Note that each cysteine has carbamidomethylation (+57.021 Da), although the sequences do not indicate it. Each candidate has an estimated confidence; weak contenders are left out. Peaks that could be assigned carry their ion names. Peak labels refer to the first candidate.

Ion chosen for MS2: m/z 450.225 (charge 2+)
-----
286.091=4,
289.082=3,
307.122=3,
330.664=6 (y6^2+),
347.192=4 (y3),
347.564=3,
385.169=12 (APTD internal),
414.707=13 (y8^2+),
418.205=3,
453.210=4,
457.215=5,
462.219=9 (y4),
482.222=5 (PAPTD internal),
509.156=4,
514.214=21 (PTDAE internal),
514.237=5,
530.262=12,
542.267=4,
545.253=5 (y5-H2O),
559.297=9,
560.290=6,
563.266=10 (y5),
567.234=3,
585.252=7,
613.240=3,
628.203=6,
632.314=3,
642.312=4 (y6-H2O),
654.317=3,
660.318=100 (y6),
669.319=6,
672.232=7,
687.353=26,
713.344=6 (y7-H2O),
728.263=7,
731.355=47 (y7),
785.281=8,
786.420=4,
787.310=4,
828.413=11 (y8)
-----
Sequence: APAPTDAEK (confidence 99%)
Chemical formula: C38H62N10O15
Monoisotopic mass: 898.4396 Da
Explained intensity: 63%
Bond coverage: 6 of 8
Organism: Caulobacter vibrioides
Neutral mass: 898.435 Da
Residues the ladder does not order: A7-K9

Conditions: Origin (species): Caulobacter vibrioides NA1000. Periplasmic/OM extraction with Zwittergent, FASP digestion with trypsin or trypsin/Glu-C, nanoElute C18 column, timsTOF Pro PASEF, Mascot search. Recorded for this sample: strain: NA1000; medium: PYE. Enzyme: trypsin. For these measurements the instrument was timsTOF Pro.